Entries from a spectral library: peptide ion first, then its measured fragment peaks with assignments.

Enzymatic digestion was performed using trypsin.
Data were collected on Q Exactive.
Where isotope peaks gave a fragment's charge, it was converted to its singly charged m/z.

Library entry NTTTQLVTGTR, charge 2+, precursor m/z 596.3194
101.071 10 imm. Q
102.055 11
110.071 16
127.086 5
129.066 11
129.102 20
130.086 9
136.075 14
143.081 15
147.113 11
153.066 4
155.081 10
158.093 6 y1-17
159.112 28
167.056 4
167.081 4
171.076 25
171.112 6
173.092 6
175.107 6 internal TT-28
175.119 21 y1
181.060 8
185.091 29 internal TT-18
187.107 19
188.101 31 a2
198.086 29 b2-18
199.071 9 b2-17
199.106 8
203.102 4 internal TT
209.103 4
212.102 7 internal TQ-18
216.097 47 b2
228.097 4
230.113 11 internal TQ
234.144 6
237.097 5
240.096 6
253.092 4
268.128 4
281.124 11
286.006 12
299.133 30 b3-18
313.151 7
317.144 10 b3
333.187 17 y3
343.195 5 internal TQL
344.143 7
357.066 15
373.208 6
378.716 5 y7-18^2
383.155 6
400.181 7 b4-18
417.206 8 y4-17
434.234 59 y4
441.193 9
467.285 5
533.302 63 y5
587.318 5 prec-18^2
646.383 78 y6
757.412 9 y7-17
774.441 66 y7
875.488 100 y8
976.535 42 y9
1128.594 5
Posterior probability: 0.99

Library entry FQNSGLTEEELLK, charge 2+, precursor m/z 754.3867
102.055 4 imm. E
103.054 2
110.071 6
120.081 100 imm. F
129.102 11 y1-18
130.086 7 y1-17
136.075 4
147.076 4
147.112 13 y1
149.071 6
155.081 2
165.102 47
169.133 2
173.128 3
183.149 2
197.128 3 internal LT-18
199.180 2
201.123 15
202.082 5 internal NS
215.138 4 internal LT
217.081 2
226.082 2
226.119 2
229.118 6
229.154 3
242.080 6
243.133 3 internal EL
244.128 23
244.165 2
248.138 2 a2
248.160 2
259.108 17 b2-17
260.195 6 y2
276.133 30 b2
310.176 6
370.128 2
372.180 2
373.280 4 y3
381.167 2
399.175 5
440.249 2
489.180 3 internal TEEE
497.257 2
502.322 3 y4
533.211 3
544.281 7
584.261 2
591.227 2
602.269 2
616.228 3
712.790 2
736.855 2
760.404 4 y6
861.451 12 y7
974.526 2 y8
992.508 3
993.501 4
1031.555 6 y9
1118.581 9 y10
1215.579 3
1232.626 9 y11
1233.647 5
1296.458 4
1442.587 3
Posterior probability: 0.99

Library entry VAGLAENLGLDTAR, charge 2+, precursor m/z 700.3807
101.071 6
102.055 6 imm. E
110.071 21
120.080 92
129.102 24
130.064 9
130.086 9
136.075 23
143.117 61 a2
147.112 17
157.133 9 internal LA-28
158.092 6 y1-17
159.092 9
169.133 18
171.112 65 b2
173.092 7 internal TA
173.128 6
175.118 30 y1
183.112 7
185.129 6 internal LA
197.127 12
201.086 12 internal AE
201.122 8
214.155 7
223.155 5
228.133 100 b3
233.164 46
239.175 5
242.149 36 internal AGL
246.156 5 y2
251.149 13
261.158 23
273.133 7
285.156 7 internal NLG
285.192 9
301.129 12
313.186 18 internal AGLA
313.223 29 a4
315.130 6 internal AEN
341.216 8 b4
346.220 8
347.201 44 y3
367.234 6
372.164 15
377.202 6
384.260 6
462.228 16 y4
473.234 5
575.315 8 y5
632.333 94 y6
650.314 6
743.401 9
745.416 30 y7
765.348 6
787.398 5
845.373 6
859.459 51 y8
879.382 6
970.479 13
988.501 51 y9
993.434 7
1059.536 79 y10
1140.485 5
1229.650 10 y12
Posterior probability: 0.99

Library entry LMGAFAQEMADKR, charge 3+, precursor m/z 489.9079
101.071 9 imm. Q
102.055 4 imm. E
104.053 7 imm. M
110.071 20
120.080 82 imm. F
124.111 11
129.065 3 internal GA
129.102 10
130.086 4
136.075 7
143.117 2
147.112 4
156.076 4
157.133 2
158.092 3 y1-17
169.133 100
172.115 2
175.118 24 y1
180.062 2
183.075 2
183.112 3
185.164 2
189.068 9 internal MG
191.117 10 internal AF-28
197.128 2
199.180 2
200.102 5 internal AQ
201.122 3
214.118 3
217.136 43 a2
219.112 7 internal AF
219.149 6
231.112 7
245.130 7 b2
251.148 3
260.105 11 internal MGA
276.133 19 internal GAF
286.187 2 y2-17
302.151 5 b3
303.212 64 y2
319.176 4
329.143 2 internal AQE
347.168 8 internal FAQ
390.160 2
418.238 3 y3
430.207 3 y7-18^2
439.211 2 y7^2
620.314 18 y5
693.406 4
731.350 6 y6-18
749.356 25 y6
764.437 3
859.400 2 y7-18
860.392 18 y7-17
877.414 21 y7
913.408 2
913.414 3
931.422 2 y8-17
948.451 31 y8
1078.494 2 y9-17
1095.510 3
1095.520 12 y9
1223.578 12 y11
1354.609 4 y12
Posterior probability: 0.99

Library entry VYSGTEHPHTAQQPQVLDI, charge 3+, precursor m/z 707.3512
101.071 12 imm. Q
110.071 9 imm. H
115.086 29
129.065 6
129.102 9
130.086 5
132.101 42 y1
136.075 83 imm. Y
141.102 6
147.112 6
166.085 6
183.112 12
185.164 14 internal VL-28
187.107 13
198.123 8 internal QP-28
201.122 61
209.091 6
212.091 8
213.158 8 internal VL
226.117 78 internal QP
229.093 6
229.117 35 y2-18
235.119 5 internal HP
235.143 67 a2
247.128 60 y2
260.196 9
263.138 26 b2
280.165 5
282.180 6
297.192 6
325.185 30 internal PQV
337.149 7
449.200 9
512.207 6
523.733 7
553.294 15 internal PQVLD
590.764 6 b11^2
700.319 9
709.822 8 b13-18^2
774.333 11 b7
775.863 6
879.380 12
1042.433 8
1046.450 7
1063.481 5
1174.509 10
1174.519 24
1271.565 7
1288.597 11
1290.575 5 b12-18
1308.592 37 b12
1325.617 26
1337.579 10
1400.617 9
1408.645 6 a13
1419.629 17 b13-17
1436.647 100
1436.662 11 b13
1498.688 10
1533.698 11 b14
1618.760 8
1644.730 10 b15-17
1661.756 52 b15
1760.817 10 b16
Posterior probability: 0.99